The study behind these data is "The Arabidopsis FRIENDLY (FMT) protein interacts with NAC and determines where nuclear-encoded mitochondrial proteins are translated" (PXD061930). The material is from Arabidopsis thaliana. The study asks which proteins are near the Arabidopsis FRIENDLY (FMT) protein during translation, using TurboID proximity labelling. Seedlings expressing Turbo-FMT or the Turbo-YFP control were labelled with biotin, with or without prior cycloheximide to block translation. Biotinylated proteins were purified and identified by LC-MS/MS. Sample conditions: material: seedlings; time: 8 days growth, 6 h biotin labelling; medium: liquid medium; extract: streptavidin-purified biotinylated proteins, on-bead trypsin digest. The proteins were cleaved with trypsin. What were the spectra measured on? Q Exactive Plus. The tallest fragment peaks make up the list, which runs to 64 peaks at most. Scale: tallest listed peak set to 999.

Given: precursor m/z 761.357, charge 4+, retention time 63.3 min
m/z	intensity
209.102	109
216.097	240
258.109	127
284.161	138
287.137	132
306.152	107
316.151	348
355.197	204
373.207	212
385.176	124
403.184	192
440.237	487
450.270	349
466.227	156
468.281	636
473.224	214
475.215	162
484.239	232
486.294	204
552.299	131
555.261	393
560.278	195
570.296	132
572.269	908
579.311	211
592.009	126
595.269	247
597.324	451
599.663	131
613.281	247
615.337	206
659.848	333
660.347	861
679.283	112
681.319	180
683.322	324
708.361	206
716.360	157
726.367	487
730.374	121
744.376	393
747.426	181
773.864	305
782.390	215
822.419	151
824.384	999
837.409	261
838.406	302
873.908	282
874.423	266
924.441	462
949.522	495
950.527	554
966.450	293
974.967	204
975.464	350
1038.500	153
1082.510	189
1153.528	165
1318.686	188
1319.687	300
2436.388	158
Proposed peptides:
1. SLDSYNQASQTTVTGQAHDQQVQN(deam)GHAR, 99%
Mods: deamidation on N24 | Chemical formula: C123H192N42O49 | Calculated mass: 3041.3823 Da | Matched intensity: 33% | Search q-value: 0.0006 | Precursor neutral mass: 3041.399 Da | Order not shown by the fragments: S1-D3, Y5-A8, S9-Q10, G15-Q16, A17-H18, G25-R28
Peaks accounted for:
y15++	824.384
y4	440.237
y17++	924.441
y5	555.261
y18++ M+1	975.464
b3	316.151
y6	683.322
y14++	773.864
y18-NH3++	966.450
y16++	873.908
y7	782.390
y18++	974.967
b4	403.184
y20++	1082.510
y12++	681.319
y10	1153.528
y9	1038.500
QAS internal	287.137